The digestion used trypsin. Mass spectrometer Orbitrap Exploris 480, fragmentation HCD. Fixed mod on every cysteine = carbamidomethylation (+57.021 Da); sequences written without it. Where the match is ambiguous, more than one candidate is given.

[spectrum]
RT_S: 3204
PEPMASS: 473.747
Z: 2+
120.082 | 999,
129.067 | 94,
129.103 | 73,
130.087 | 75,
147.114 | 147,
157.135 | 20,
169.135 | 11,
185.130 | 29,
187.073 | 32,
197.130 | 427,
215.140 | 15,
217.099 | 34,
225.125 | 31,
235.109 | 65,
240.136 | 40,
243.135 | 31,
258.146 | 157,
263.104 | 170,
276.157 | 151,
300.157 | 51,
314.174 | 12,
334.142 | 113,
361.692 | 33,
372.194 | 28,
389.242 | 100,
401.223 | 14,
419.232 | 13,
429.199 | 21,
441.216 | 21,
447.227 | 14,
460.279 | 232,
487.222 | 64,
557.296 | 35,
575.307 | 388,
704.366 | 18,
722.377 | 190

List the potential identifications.
1. (-17.03)-QIFDALEK: 99%

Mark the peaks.
147.114 y1, 276.157 y2, 389.242 y3, 460.279 y4, 575.307 y5, 722.377 y6, 361.692 y6²⁺, 225.125 b2, 372.194 b3, 487.222 b4, 129.103 y1-H2O, 130.087 y1-NH3, 258.146 y2-H2O, 557.296 y5-H2O, 704.366 y6-H2O, 197.130 a2, 157.135 internal AL-CO, 185.130 internal AL, 187.073 internal DA, 215.140 internal LE-CO, 235.109 internal FD-CO, 243.135 internal LE, 263.104 internal FD, 300.157 internal DAL, 314.174 internal ALE, 334.142 internal FDA, 429.199 internal DALE, 447.227 internal IFDA, 120.082 F immonium

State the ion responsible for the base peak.
The peak at m/z 120.082 is the ion F immonium, which here means the immonium ion of phenylalanine.

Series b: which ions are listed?
b2, b3 and b4.

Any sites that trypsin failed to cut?
No, none.

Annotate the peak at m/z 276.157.
For m/z 276.157, the assignment is y2: the last 2 residues (EK), charge 1+.